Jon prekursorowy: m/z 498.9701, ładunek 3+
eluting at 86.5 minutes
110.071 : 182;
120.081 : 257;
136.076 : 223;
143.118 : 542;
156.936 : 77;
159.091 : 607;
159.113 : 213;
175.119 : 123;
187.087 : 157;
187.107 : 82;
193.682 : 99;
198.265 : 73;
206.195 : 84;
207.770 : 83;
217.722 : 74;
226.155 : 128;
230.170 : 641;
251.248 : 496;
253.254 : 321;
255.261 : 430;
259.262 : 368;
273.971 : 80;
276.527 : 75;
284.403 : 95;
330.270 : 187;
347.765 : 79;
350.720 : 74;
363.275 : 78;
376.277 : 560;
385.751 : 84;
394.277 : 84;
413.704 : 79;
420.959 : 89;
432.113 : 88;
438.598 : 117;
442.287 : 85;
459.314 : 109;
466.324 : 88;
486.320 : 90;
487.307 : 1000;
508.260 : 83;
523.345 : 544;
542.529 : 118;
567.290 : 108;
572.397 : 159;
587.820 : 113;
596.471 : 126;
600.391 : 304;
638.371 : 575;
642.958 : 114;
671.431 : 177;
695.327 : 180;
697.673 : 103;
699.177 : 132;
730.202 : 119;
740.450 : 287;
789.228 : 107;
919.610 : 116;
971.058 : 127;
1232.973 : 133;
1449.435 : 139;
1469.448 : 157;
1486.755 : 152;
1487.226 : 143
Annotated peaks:
- 120.081: imm F
- 230.170: tag ion
- 330.270: a1
- 376.277: y1
- 459.314: a2
- 487.307: b2
- 523.345: y2
- 572.397: a3
- 600.391: b3
- 638.371: y3
- 671.431: b4
- 740.450: b5-H2O
Best candidate: K[TMT6plex]EIASVDFK[TMT6plex]
Conf.: 90%
Alternative assignments: none in contention
Matched intensity: 38%
Bond coverage: 6 of 8
Taxon: Mytilus galloprovincialis
Order not fixed by the main ion series: K1-E2, S5-V6

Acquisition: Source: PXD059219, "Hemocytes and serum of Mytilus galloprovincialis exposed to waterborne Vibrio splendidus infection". organism=Mytilus galloprovincialis. Cleavage enzyme: trypsin. Which instrument? LTQ Orbitrap Elite.